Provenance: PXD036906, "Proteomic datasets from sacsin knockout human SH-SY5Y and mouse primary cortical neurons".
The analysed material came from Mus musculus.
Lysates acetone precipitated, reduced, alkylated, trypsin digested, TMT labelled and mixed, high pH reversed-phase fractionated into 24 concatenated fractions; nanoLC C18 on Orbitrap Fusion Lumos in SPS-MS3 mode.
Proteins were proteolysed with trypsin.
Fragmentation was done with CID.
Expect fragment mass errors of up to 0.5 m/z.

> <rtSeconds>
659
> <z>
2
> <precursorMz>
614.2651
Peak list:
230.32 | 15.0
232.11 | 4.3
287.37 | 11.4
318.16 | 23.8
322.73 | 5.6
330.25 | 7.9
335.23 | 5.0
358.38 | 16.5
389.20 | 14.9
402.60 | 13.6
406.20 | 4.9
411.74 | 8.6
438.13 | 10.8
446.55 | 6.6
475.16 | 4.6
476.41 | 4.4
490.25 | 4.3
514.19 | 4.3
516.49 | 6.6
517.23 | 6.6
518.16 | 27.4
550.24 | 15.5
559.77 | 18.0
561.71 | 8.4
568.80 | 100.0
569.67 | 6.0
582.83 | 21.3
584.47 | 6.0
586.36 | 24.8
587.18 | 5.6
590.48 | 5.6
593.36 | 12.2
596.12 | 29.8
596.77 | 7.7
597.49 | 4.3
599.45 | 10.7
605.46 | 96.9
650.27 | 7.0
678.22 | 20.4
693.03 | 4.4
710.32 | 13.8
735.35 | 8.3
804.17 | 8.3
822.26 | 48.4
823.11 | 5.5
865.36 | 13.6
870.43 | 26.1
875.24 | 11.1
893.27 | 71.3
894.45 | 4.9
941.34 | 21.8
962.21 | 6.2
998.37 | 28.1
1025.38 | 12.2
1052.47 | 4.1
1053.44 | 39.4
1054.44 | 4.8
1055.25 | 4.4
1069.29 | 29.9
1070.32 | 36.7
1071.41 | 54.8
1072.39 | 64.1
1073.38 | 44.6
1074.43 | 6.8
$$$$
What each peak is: precursor-H2O++ at 605.46, b7 at 893.27, b6 at 822.26, b8 at 1053.44, b3 at 518.16, y7 at 870.43, y2-NH3 at 318.16, y8 at 941.34, b4 at 678.22, b2 at 358.38, y5 at 550.24, y3-NH3 at 389.20, y6 at 710.32, a7 at 865.36, a8 at 1025.38, b1 at 287.37, b7-H2O at 875.24, b5 at 735.35, a2 at 330.25, a4 at 650.27, b6 M+1 at 823.11, y2 at 335.23, b7 M+1 at 894.45, y3 at 406.20, b8 M+1 at 1054.44, y4-H2O at 475.16, a3 at 490.25
Candidate: [TMT6plex]-GAC[Carbamidomethyl]C[Carbamidomethyl]GSAC[Carbamidomethyl]R, probability 99%
Mods: a TMT 6/10/11-plex tag on the N-terminus, carbamidomethylation on C3, carbamidomethylation on C4 and carbamidomethylation on C8
Formula: C42[13C]4H79N16[15N]O16S3
Matched intensity: 46%
Bonds covered: 8 of 8
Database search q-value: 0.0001
Organism: Mus musculus
Observed mass: 1226.516 Da
Order not fixed by the main ion series: none